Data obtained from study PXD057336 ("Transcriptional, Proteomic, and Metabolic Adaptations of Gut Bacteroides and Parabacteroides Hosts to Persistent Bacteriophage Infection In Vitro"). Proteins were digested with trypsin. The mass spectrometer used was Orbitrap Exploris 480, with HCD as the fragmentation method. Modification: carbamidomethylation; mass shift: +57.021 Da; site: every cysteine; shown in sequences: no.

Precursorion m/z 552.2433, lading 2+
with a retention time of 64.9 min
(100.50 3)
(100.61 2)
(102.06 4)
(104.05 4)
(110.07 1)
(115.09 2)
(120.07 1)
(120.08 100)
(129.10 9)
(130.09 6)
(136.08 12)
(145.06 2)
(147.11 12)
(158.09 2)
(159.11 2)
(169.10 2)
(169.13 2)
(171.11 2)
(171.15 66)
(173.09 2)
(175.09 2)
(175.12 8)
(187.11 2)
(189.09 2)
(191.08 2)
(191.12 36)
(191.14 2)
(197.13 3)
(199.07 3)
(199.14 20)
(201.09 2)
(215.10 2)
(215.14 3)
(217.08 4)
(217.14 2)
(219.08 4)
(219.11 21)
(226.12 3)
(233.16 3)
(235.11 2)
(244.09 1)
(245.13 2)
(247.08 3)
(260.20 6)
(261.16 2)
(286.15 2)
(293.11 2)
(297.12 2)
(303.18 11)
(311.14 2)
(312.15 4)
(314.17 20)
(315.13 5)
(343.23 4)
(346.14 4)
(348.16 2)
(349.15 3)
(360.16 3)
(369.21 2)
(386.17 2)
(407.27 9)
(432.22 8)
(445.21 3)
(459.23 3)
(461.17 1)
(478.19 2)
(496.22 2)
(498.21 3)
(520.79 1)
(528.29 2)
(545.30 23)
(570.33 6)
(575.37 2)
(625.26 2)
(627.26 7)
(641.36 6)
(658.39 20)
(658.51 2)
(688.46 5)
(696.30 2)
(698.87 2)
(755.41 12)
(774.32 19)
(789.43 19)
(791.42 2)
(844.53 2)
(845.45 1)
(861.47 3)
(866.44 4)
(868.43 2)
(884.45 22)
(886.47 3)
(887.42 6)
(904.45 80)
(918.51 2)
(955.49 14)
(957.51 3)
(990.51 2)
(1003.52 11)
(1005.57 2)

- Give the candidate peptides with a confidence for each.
  DTIFEYCR
Est. probability: 0.99

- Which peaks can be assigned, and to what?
  y1 = 175.12, y3 = 498.21, y4 = 627.26, y5 = 774.32, b2 = 217.08, y1-NH3 = 158.09, b2-H2O = 199.07, b3-H2O = 312.15, b4-H2O = 459.23, a2 = 189.09, imm E = 102.06, imm F = 120.08, imm Y = 136.08
Another precursor seems to contribute: FAENAYFIK (2+), giving y1 = 147.11, b2 = 219.11, y2 = 260.20, b3 = 348.16, y3 = 407.27, y4 = 570.33, y5 = 641.36, y6 = 755.41, y7 = 884.45, y8 = 955.49